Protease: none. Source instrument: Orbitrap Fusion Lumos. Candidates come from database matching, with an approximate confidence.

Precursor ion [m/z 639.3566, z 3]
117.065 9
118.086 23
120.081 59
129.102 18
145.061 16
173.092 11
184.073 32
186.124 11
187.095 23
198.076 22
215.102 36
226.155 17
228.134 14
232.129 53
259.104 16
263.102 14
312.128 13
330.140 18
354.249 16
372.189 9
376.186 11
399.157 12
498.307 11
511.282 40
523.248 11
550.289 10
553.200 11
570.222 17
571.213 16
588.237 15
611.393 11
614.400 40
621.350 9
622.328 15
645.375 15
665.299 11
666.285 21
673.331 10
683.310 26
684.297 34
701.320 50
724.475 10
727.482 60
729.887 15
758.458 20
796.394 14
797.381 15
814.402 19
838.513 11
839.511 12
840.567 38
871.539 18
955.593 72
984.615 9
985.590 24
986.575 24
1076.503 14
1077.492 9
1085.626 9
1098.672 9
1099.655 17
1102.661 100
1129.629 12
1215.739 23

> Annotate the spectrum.
y1 = 118.09, y2 = 232.13, y5 = 614.40, y6 = 727.48, y7 = 840.57, y8 = 955.59, y9 = 1102.66, y10 = 1215.74, b2 = 145.06, b4 = 259.10, b5 = 330.14, b8 = 588.24, b9 = 701.32, b10 = 814.40, b12 = 1076.50, b15++ = 729.89, y2-NH3 = 215.10, y9-NH3 = 1085.63, b3-H2O = 184.07, b5-H2O = 312.13, b8-H2O = 570.22, b8-NH3 = 571.21, b9-H2O = 683.31, b9-NH3 = 684.30, b10-H2O = 796.39, b10-NH3 = 797.38, a2 = 117.07, NI internal = 228.13, FD internal = 263.10, SGNI internal = 372.19, LFD internal = 376.19, imm F = 120.08

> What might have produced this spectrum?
{"GSGGASGNILFDLIRILNV": 0.99}

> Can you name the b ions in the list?
b2, b4, b5, b8, b9, b10, b12 and b15.